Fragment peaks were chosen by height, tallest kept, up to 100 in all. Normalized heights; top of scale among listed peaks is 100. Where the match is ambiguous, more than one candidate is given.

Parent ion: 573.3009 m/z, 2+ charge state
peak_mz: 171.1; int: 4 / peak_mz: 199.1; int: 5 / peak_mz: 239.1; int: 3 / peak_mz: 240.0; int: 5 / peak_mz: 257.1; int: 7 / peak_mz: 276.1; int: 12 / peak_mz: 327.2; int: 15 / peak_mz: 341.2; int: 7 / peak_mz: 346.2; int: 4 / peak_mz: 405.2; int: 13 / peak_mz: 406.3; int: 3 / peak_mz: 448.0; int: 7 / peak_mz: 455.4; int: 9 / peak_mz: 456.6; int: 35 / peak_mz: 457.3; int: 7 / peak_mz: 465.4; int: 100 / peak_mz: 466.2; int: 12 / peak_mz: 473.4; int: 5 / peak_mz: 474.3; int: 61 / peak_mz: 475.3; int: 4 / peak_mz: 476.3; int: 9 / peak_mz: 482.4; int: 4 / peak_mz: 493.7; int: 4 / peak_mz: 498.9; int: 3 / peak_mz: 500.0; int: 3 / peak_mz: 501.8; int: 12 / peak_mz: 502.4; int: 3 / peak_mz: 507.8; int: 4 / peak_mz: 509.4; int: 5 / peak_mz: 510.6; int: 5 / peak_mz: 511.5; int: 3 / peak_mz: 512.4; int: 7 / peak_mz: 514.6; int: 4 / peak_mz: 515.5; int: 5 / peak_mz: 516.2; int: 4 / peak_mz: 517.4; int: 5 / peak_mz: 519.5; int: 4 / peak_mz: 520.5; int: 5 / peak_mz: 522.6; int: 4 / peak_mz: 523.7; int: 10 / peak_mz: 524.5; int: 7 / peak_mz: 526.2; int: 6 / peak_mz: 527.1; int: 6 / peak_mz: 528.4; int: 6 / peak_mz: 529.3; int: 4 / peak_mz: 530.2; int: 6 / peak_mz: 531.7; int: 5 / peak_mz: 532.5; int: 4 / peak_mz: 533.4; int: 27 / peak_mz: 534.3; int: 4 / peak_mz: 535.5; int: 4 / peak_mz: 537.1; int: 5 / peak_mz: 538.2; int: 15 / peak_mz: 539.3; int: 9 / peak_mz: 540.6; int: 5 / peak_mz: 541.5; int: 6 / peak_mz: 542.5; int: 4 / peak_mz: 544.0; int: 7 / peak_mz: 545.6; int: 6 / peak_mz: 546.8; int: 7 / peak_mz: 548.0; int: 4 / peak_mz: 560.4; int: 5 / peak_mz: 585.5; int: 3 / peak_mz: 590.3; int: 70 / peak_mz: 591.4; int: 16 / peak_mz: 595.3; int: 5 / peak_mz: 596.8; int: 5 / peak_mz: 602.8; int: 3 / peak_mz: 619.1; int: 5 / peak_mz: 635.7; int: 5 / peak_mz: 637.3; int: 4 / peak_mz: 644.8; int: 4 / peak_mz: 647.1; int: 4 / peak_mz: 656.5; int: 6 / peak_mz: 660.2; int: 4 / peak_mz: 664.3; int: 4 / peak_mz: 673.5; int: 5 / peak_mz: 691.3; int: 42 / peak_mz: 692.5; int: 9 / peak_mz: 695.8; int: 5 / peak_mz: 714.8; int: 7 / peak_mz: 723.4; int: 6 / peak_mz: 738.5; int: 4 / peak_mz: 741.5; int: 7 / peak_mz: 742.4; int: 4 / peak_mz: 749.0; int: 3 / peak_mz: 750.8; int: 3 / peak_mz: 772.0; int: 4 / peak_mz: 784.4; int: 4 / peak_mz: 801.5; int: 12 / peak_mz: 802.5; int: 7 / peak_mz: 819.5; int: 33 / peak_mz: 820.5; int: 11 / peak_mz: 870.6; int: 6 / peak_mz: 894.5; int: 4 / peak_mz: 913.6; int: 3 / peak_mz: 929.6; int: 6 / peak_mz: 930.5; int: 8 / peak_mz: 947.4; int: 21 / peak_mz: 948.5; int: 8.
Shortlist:
- VVQQTGGAETR 99%
Mods: none; Molecular formula: C46H80N16O18; Monoisotopic mass: 1144.5836 Da; Explained intensity: 58%; Bond coverage: 9 of 10; Residues the ladder does not order: T10-R11
Matched peaks: y9-H2O^2 at 465.4; y6 at 590.3; y9^2 at 474.3; y7 at 691.3; y8 at 819.5; y5 at 533.4; y9 at 947.4; y6 isotope at 591.4; b5-H2O at 538.2; b3 at 327.2; y3 at 405.2; y2 at 276.1; y8-H2O at 801.5; y8 isotope at 820.5; y10^2 at 523.7; y4 at 476.3; b4 at 455.4; y7 isotope at 692.5; y9-NH3 at 930.5; y9 isotope at 948.5; b8 at 741.5; b8-H2O at 723.4; b9 at 870.6; b2 at 199.1; b6-H2O at 595.3; b8 isotope at 742.4; y5 isotope at 534.3; a2 at 171.1; y3 isotope at 406.3

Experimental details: Recorded for this sample: organism: Lotmaria passim; material: extracellular polymeric substances with extracellular vesicles from promastigotes; time: late-log phase; extract: 100,000 x g ultracentrifugation pellet, in-gel trypsin digest. The proteins had been digested by trypsin. Fragmentation: CID; instrument: LTQ Orbitrap Velos. Fragments were measured at unit resolution, so match them within 0.5 m/z.